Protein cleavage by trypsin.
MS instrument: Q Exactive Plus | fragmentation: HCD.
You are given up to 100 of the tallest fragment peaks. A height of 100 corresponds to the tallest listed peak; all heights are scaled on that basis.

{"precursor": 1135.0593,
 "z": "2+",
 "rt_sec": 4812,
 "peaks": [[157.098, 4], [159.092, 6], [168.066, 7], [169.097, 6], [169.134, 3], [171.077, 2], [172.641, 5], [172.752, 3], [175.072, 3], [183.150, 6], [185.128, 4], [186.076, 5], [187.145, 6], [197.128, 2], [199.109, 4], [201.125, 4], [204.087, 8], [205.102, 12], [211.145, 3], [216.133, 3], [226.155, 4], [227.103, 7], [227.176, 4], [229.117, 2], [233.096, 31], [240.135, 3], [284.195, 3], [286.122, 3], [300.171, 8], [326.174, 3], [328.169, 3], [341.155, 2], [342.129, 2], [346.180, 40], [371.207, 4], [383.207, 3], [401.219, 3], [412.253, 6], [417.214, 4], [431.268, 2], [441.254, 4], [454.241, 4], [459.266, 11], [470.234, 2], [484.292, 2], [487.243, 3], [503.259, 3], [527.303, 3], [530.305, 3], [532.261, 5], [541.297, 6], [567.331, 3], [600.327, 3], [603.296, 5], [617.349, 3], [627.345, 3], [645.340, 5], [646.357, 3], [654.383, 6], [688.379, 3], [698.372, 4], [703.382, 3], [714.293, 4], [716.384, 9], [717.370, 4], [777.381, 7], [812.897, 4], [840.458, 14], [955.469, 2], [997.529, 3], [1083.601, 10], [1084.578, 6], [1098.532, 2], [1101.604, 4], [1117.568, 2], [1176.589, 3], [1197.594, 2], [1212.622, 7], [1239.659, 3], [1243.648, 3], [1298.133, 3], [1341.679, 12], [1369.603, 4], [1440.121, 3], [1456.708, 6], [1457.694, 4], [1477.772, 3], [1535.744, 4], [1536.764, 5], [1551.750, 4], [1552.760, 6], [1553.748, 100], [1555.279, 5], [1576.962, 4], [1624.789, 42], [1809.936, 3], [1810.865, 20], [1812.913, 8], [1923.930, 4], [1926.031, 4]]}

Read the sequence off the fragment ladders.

Precursor m/z 1135.0593, charge 2+, neutral mass 2268.104 Da.

y series, read from the C-terminus, starting from water plus a proton (19.018):
y1 185.128: +166.110 = R(+10.01)
y2 284.195: +99.067 = V
y3 412.253: +128.058 = Q
y4 541.297: +129.044 = E
y5 654.383: +113.086 = L/I
y6 840.458: +186.075 = W
y 1212.622: +372.164 = tentatively W + W
y 1341.679: +129.057 = E
y 1456.708: +115.029 = D
y 1553.748: +97.040 = P
y 1624.789: +71.041 = A
y 1810.865: +186.076 = W
y 1923.930: +113.065 = L/I
Remainder from the last y ion to MH+: 345.18 = a stretch that the mass alone does not identify

b series from the N-terminal end, starting value H+ (1.007):
b2 233.096: +232.089 = a gap, perhaps M + T
b3 346.180: +113.084 = L/I
b4 459.266: +113.086 = L/I
b5 645.340: +186.074 = W
b6 716.384: +71.044 = A

Together the steps give [232.089]LLWAPDE[372.164]WLEQVR(+10.01), with each open stretch written as its mass. L is written for L/I.

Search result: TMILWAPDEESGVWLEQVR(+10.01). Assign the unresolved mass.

232.089 = TM (calculated 232.088)
372.164 = ESGV (calculated 372.164)
Its calculated mass is 2268.112 Da, and the precursor gives 2268.104.

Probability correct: 99%
Assignments: 185.128 (y1 +R(+10.01)); 284.195 (y2 +V); 412.253 (y3 +Q); 541.297 (y4 +E); 654.383 (y5 +L); 840.458 (y6 +W); 1083.601 (y9 +SGV); 1212.622 (y10 +E); 1341.679 (y11 +E); 1456.708 (y12 +D); 1553.748 (y13 +P); 777.381 (y13^2); 1624.789 (y14 +A); 812.897 (y14^2); 1810.865 (y15 +W); 1923.930 (y16 +L); 233.096 (b2 +TM); 346.180 (b3 +I); 459.266 (b4 +L); 645.340 (b5 +W); 716.384 (b6 +A); 1535.744 (y13-18); 328.169 (b3-18); 441.254 (b4-18); 698.372 (b6-18); 205.102 (a2); 431.268 (a4); 617.349 (a5); 157.098 (int(GV)); 169.097 (int(AP)); 227.176 (int(IL)); 300.171 (int(LW)); 342.129 (int(PDE)); 371.207 (int(LWA)); 484.292 (int(ILWA)); 159.092 (immonium W)